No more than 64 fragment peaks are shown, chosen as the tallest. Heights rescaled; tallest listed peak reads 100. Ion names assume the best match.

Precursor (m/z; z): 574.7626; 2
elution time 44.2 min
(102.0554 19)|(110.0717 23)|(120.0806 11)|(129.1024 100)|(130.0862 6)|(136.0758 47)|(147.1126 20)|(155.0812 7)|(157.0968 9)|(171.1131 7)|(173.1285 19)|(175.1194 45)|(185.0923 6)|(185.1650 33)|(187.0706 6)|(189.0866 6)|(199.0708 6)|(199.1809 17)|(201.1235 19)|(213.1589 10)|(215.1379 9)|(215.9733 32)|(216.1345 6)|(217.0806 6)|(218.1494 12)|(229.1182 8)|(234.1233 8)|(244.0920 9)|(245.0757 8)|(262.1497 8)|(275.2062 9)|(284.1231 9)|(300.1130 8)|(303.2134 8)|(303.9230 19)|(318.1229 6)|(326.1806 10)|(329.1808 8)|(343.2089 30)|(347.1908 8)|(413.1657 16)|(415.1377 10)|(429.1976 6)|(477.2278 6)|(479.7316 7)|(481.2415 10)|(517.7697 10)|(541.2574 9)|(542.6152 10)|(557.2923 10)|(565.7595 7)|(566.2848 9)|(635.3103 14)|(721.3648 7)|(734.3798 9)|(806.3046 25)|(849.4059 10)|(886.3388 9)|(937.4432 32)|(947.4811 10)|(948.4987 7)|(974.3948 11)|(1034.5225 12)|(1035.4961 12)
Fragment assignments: 102.0554 imm. E, 136.0758 imm. Y, 175.1194 y1, 300.1130 b2, 326.1806 y3-NH3, 343.2089 y3, 415.1377 b3, 565.7595 precursor-H2O^2, 635.3103 y5, 734.3798 y6, 806.3046 b6, 849.4059 y7, 886.3388 b7-NH3, 974.3948 b8
Peptide call: C[+39.9949]RDVYEPAR
Probability: 0.65
Competing matches: something else, 0.35

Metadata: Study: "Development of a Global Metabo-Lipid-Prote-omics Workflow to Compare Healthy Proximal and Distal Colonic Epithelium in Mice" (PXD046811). Organism(s): Mus musculus. The sample: genotype: wild type; health: healthy. Digestion: trypsin. Fragment spectra were generated by HCD and measured on Q Exactive HF-X.